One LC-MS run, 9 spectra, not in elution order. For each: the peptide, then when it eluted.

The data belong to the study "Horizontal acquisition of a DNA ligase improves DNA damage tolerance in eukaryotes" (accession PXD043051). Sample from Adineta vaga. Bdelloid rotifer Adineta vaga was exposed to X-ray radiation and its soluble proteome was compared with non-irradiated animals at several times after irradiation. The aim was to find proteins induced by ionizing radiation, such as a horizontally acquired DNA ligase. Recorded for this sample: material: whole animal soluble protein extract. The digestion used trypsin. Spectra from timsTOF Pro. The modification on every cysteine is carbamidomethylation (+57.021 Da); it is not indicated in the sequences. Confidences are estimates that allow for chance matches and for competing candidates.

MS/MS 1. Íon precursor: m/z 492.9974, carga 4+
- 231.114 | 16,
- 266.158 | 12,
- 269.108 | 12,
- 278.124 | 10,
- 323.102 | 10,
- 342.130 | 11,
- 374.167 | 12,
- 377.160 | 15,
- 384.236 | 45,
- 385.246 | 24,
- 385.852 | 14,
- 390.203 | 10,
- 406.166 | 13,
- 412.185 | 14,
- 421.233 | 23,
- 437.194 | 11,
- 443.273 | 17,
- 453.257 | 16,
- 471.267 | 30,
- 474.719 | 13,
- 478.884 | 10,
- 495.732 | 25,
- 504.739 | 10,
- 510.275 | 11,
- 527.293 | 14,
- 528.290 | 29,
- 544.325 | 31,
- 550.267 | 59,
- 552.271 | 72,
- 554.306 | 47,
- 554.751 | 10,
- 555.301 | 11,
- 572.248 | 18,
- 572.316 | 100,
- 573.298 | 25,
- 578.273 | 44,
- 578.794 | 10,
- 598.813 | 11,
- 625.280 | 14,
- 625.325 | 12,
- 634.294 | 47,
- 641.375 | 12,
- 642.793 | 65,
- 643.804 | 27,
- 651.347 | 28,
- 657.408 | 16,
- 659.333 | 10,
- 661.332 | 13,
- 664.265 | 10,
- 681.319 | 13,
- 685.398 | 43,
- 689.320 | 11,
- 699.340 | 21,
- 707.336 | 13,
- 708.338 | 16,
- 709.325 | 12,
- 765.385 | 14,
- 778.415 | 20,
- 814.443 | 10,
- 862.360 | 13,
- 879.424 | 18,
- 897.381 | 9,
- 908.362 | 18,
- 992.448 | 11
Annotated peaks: [(421.233, "y3 +HHK"), (552.271, "y4 +M"), (651.347, "y5 +V"), (765.385, "y6 +N"), (879.424, "y7 +N"), (504.739, "y8^2 +E"), (578.273, "y9^2 +F"), (385.852, "y9^3"), (642.793, "y10^2 +E"), (699.340, "y11^2 +I"), (384.236, "b3 +RVQ"), (471.267, "b4 +S"), (572.316, "b5 +T"), (685.398, "b6 +I"), (814.443, "b7 +E"), (495.732, "y8-H2O^2"), (453.257, "b4-H2O"), (554.306, "b5-H2O"), (443.273, "a4"), (544.325, "a5"), (657.408, "a6"), (269.108, "int MH"), (390.203, "int IEF"), (406.166, "int MHH")]
Likeliest peptide: RVQSTIEFENNVMHHK - 0.99
RT (min): 26.2

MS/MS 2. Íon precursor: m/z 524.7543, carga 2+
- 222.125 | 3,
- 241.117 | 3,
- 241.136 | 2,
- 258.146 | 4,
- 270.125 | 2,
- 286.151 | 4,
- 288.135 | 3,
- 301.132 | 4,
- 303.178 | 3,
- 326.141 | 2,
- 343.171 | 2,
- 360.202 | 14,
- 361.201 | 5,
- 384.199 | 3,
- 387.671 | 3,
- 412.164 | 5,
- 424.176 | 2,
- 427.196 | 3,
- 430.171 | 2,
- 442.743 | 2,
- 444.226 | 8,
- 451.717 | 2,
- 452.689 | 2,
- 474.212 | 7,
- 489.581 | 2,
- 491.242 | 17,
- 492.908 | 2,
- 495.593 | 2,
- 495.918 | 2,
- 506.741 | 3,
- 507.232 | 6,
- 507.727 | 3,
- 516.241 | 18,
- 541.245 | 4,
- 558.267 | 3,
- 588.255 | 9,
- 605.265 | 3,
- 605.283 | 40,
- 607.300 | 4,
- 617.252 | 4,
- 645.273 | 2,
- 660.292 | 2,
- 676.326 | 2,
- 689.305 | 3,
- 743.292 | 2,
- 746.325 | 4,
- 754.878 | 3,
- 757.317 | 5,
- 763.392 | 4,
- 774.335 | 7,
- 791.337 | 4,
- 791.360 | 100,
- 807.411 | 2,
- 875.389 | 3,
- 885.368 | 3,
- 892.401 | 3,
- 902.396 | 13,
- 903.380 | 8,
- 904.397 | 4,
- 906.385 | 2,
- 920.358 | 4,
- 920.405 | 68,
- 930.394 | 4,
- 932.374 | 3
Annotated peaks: [(303.178, "y2 +QR"), (360.202, "y3 +G"), (491.242, "y4 +M"), (605.283, "y5 +N"), (791.360, "y6 +W"), (920.405, "y7 +E"), (258.146, "b2 +KE"), (444.226, "b3 +W"), (558.267, "b4 +N"), (689.305, "b5 +M"), (746.325, "b6 +G"), (286.151, "y2-NH3"), (343.171, "y3-NH3"), (474.212, "y4-NH3"), (588.255, "y5-NH3"), (774.335, "y6-NH3"), (387.671, "y6-NH3^2"), (902.396, "y7-H2O"), (903.380, "y7-NH3"), (241.117, "b2-NH3"), (427.196, "b3-NH3"), (541.245, "b4-NH3"), (516.241, "p-NH3^2"), (301.132, "int WN"), (412.164, "int EWN-H2O"), (430.171, "int EWN")]
Likeliest peptide: KEWNMGQR - 0.99
RT (min): 7.7

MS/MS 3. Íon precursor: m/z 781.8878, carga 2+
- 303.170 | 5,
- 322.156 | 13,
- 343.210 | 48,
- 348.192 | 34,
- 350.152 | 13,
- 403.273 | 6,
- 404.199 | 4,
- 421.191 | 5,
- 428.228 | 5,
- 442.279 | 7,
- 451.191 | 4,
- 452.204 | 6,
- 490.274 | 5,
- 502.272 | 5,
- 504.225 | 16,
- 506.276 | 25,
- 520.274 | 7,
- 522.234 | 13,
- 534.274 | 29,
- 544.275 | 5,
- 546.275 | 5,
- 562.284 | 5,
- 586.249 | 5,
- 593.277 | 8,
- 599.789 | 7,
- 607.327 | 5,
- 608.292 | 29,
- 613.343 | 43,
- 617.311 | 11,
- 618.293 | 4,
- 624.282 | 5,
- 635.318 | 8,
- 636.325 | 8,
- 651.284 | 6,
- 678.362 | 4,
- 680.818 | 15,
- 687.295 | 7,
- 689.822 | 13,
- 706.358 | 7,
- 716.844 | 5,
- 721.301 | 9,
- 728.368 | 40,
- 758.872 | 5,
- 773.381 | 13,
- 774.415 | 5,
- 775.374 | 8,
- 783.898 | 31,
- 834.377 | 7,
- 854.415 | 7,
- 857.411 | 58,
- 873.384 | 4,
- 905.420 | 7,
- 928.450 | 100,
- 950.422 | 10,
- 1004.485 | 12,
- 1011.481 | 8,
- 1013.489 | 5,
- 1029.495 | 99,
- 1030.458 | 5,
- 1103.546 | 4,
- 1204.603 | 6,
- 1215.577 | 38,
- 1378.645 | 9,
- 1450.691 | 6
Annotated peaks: [(343.210, "y3 +PAR"), (442.279, "y4 +V"), (613.343, "y6 +GN"), (728.368, "y7 +D"), (857.411, "y8 +E"), (928.450, "y9 +A"), (1029.495, "y10 +T"), (1215.577, "y11 +W"), (608.292, "y11^2"), (1378.645, "y12 +Y"), (689.822, "y12^2"), (348.192, "b3 +LAY"), (534.274, "b4 +W"), (635.318, "b5 +T"), (706.358, "b6 +A"), (950.422, "b8 +ED"), (1011.481, "y10-H2O"), (680.818, "y12-H2O^2"), (617.311, "b5-H2O"), (506.276, "a4"), (607.327, "a5"), (678.362, "a6"), (322.156, "int YW-CO"), (350.152, "int YW"), (421.191, "int AYW"), (522.234, "int AYWT")]
Likeliest peptide: LAYWTAEDGNVPAR - 0.99
RT (min): 46.0

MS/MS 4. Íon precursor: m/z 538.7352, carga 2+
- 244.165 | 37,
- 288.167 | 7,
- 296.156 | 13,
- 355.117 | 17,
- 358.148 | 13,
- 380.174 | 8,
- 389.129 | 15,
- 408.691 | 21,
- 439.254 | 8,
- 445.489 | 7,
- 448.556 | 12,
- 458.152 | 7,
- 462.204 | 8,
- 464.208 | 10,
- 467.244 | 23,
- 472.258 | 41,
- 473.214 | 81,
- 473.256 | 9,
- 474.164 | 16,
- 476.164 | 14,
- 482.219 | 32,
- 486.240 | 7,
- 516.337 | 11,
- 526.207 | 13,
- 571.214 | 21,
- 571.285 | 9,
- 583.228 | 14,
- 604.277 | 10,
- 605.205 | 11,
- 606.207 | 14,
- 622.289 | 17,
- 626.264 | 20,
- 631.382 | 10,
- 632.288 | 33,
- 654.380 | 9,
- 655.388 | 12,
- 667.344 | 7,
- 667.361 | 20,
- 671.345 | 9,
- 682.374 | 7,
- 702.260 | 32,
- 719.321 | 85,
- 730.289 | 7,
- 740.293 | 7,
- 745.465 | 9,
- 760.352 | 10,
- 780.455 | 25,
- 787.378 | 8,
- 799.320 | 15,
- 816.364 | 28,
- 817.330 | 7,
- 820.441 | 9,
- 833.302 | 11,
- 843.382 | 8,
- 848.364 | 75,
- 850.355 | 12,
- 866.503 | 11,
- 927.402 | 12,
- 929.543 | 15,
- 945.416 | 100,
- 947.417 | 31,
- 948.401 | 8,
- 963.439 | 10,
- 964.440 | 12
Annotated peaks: [(244.165, "y2 +PK"), (472.258, "y4 +PM"), (632.288, "y5 +C"), (719.321, "y6 +S"), (848.364, "y7 +E"), (945.416, "y8 +P"), (473.214, "y8^2"), (605.205, "b5"), (702.260, "b6 +P"), (833.302, "b7 +M"), (927.402, "y8-H2O"), (464.208, "y8-H2O^2"), (389.129, "int CPM"), (474.164, "int PESC"), (476.164, "int SCPM"), (571.214, "int PESCP")]
Likeliest peptide: MPESCPMPK - 0.99
Likely co-fragmented peptide: IFGHCLDSK, 2+, precursor 538.77. Ions: y5 622.289, y7 816.364, b7 843.382, y8 963.439
RT (min): 19.6

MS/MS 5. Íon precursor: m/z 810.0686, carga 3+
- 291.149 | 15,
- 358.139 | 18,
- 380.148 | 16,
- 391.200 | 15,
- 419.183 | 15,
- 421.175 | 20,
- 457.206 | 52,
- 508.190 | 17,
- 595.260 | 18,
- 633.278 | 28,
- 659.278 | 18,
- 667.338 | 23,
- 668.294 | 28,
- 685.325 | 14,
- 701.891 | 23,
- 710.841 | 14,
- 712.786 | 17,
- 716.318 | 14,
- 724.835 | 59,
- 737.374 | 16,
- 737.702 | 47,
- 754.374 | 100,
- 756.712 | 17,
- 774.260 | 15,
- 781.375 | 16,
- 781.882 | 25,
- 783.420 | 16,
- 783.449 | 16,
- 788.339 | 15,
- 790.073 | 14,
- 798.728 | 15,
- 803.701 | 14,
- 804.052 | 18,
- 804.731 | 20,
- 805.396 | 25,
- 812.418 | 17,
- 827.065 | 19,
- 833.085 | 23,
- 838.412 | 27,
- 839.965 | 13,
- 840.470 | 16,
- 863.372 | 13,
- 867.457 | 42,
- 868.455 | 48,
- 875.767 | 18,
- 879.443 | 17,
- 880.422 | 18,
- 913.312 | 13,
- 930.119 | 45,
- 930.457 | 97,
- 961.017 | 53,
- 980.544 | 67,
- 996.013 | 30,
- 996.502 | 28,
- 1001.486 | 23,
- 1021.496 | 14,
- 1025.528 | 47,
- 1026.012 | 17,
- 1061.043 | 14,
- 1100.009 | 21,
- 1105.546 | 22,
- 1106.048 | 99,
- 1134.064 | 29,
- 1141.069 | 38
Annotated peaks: [(391.200, "y3 +TDR"), (667.338, "y5 +YL"), (754.374, "y6 +S"), (867.457, "y7 +I"), (980.544, "y8 +I"), (701.891, "y12^2"), (783.420, "y13^2 +Y"), (839.965, "y14^2 +L"), (961.017, "y16^2 +NQ"), (1025.528, "y17^2 +E"), (1105.546, "y18^2 +C"), (737.374, "y18^3"), (1141.069, "y19^2 +A"), (508.190, "b4"), (863.372, "b7 +NQL"), (668.294, "b11^2"), (724.835, "b12^2 +L"), (781.375, "b13^2 +I"), (659.278, "b11-H2O^2"), (716.318, "b12-NH3^2"), (1061.043, "b18-H2O^2"), (781.882, "b13^2 isotope"), (840.470, "y14^2 isotope")]
Likeliest peptide: FACENQLYTHALIISYLTDR - 0.99
RT (min): 80.4

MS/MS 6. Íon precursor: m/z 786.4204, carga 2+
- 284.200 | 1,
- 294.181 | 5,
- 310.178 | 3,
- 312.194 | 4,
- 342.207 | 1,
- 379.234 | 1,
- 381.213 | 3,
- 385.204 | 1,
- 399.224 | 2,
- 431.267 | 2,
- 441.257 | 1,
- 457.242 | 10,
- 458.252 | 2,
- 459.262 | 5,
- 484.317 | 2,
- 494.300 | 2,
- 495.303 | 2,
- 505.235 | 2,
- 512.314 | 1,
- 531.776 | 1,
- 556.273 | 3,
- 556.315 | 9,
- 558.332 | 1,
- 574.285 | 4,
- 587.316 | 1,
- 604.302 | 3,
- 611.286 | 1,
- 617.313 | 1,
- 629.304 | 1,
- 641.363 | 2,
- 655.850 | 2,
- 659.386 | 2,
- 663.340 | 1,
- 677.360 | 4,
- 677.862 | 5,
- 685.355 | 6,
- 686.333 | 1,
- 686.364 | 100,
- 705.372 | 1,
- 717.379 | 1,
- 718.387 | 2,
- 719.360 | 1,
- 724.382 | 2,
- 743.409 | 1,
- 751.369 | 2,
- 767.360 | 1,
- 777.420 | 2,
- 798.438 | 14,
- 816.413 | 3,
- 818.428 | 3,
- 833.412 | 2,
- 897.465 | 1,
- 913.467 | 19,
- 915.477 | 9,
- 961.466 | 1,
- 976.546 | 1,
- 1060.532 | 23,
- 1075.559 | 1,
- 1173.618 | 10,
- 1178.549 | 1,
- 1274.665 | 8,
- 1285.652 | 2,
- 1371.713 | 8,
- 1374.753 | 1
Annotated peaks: [(310.178, "y2 +YK"), (457.242, "y3 +F"), (556.315, "y4 +V"), (685.355, "y5 +E"), (798.438, "y6 +L"), (913.467, "y7 +D"), (1060.532, "y8 +F"), (1173.618, "y9 +L"), (587.316, "y9^2"), (1274.665, "y10 +T"), (1371.713, "y11 +P"), (686.364, "y11^2"), (399.224, "b4"), (512.314, "b5 +L"), (659.386, "b6 +F"), (677.360, "y11-H2O^2"), (677.862, "y11-NH3^2"), (381.213, "b4-H2O"), (494.300, "b5-H2O"), (641.363, "b6-H2O"), (777.420, "p-H2O^2"), (294.181, "int LPT-H2O"), (312.194, "int LPT"), (459.262, "int PTLF"), (574.285, "int PTLFD")]
Likeliest peptide: SLPTLFDLEVFYK - 0.99
RT (min): 95.2

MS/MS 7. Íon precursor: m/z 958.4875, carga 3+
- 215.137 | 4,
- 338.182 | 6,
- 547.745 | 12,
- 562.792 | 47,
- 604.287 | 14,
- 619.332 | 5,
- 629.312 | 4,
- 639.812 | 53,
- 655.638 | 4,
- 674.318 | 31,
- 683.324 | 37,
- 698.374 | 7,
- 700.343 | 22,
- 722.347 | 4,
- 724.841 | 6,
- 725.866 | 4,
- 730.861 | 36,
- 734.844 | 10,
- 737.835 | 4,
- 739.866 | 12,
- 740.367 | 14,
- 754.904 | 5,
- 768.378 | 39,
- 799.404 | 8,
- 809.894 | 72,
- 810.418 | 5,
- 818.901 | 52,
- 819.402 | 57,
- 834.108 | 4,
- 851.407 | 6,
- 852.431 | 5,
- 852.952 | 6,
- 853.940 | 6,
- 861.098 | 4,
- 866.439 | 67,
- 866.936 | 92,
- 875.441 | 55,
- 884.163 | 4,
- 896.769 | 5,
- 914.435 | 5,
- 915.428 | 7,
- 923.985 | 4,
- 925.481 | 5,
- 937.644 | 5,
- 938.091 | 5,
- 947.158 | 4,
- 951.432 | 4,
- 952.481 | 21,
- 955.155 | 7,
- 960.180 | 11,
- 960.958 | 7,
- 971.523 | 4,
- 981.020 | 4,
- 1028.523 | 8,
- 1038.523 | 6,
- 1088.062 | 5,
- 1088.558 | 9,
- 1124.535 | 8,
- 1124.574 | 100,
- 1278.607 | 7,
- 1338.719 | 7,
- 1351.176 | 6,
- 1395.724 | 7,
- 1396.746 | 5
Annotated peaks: [(338.182, "y2 +YR"), (700.343, "y5 +SQF"), (799.404, "y6 +V"), (914.435, "y7 +D"), (1124.574, "y9 +PI"), (562.792, "y9^2"), (619.332, "y10^2 +L"), (1338.719, "y11 +T"), (1395.724, "y12 +G"), (698.374, "y12^2"), (754.904, "y13^2 +L"), (851.407, "b7"), (547.745, "b9^2 +NE"), (604.287, "b10^2 +L"), (1278.607, "b11 +A"), (639.812, "b11^2"), (683.324, "b12^2 +S"), (739.866, "b13^2 +L"), (768.378, "b14^2 +G"), (818.901, "b15^2 +T"), (875.441, "b16^2 +L"), (923.985, "b17^2 +P"), (674.318, "b12-H2O^2"), (730.861, "b13-H2O^2"), (809.894, "b15-H2O^2"), (866.439, "b16-H2O^2"), (866.936, "b16-NH3^2"), (971.523, "b18-H2O^2"), (952.481, "p-H2O^3"), (215.137, "int TL"), (740.367, "b13^2 isotope"), (819.402, "b15^2 isotope")]
Likeliest peptide: AVHEEERNELASLGTLPIDVSQFYR - 0.99
RT (min): 80.4

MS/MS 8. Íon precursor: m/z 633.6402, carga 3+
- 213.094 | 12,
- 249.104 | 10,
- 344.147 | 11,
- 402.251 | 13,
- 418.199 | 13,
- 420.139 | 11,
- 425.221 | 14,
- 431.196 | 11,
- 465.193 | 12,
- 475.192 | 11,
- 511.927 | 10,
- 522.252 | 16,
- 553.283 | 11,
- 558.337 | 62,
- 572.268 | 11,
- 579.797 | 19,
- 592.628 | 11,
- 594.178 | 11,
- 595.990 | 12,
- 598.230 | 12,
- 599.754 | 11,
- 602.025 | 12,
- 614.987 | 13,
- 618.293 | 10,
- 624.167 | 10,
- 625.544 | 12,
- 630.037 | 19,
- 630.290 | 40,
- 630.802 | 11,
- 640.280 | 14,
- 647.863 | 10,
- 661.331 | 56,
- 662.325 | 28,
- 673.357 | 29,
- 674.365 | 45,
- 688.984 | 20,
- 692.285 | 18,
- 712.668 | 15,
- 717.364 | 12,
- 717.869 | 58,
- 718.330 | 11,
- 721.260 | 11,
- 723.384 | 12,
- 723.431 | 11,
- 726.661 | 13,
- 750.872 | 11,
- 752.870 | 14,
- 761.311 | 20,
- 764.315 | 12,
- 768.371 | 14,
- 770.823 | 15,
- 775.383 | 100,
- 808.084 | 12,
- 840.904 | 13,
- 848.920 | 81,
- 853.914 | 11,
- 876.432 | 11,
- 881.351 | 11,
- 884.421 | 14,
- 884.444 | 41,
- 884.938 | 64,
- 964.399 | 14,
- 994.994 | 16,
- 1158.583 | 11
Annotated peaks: [(402.251, "y3 +INR"), (558.337, "y5 +GV"), (673.357, "y6 +D"), (1158.583, "y10"), (579.797, "y10^2"), (661.331, "y11^2 +Y"), (717.869, "y12^2 +I"), (775.383, "y13^2 +D"), (848.920, "y14^2 +F"), (884.444, "y15^2 +A"), (884.938, "y15^2 isotope")]
Likeliest peptide: MAFDIYDQNKDGVINR - 0.99
RT (min): 53.8

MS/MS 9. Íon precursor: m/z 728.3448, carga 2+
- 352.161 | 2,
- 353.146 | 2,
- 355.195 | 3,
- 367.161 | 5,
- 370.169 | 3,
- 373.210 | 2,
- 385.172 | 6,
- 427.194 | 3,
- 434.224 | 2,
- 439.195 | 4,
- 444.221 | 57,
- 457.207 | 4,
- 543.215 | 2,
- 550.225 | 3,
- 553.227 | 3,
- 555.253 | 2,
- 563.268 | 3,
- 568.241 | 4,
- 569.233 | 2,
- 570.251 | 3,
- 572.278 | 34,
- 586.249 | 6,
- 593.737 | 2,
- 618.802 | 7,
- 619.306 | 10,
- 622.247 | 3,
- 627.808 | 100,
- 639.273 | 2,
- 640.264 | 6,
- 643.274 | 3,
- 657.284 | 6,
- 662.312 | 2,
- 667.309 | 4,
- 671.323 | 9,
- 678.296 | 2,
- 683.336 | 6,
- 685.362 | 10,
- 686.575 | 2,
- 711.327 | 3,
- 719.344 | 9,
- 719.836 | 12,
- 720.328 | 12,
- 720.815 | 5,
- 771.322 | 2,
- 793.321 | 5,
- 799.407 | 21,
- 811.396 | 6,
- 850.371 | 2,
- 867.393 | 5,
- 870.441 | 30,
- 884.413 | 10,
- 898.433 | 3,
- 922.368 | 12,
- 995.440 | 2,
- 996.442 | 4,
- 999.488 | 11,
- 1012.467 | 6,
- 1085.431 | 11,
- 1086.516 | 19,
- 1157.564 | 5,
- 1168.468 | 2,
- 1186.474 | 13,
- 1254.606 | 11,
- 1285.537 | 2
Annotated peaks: [(444.221, "y4"), (572.278, "y5 +Q"), (685.362, "y6 +I"), (799.407, "y7 +N"), (870.441, "y8 +A"), (999.488, "y9 +E"), (1086.516, "y10 +S"), (1157.564, "y11 +A"), (1254.606, "y12 +P"), (627.808, "y12^2"), (671.323, "y13^2 +S"), (370.169, "b4"), (457.207, "b5 +S"), (586.249, "b6 +E"), (657.284, "b7 +A"), (771.322, "b8 +N"), (884.413, "b9 +I"), (1012.467, "b10 +Q"), (427.194, "y4-NH3"), (555.253, "y5-NH3"), (618.802, "y12-H2O^2"), (662.312, "y13-H2O^2"), (352.161, "b4-H2O"), (353.146, "b4-NH3"), (439.195, "b5-H2O"), (568.241, "b6-H2O"), (639.273, "b7-H2O"), (640.264, "b7-NH3"), (867.393, "b9-NH3"), (995.440, "b10-NH3"), (719.344, "p-H2O^2"), (719.836, "p-NH3^2"), (385.172, "int PASE"), (570.251, "int PASEAN")]
Likeliest peptide: NSPASEANIQPGDR - 0.99
RT (min): 20.7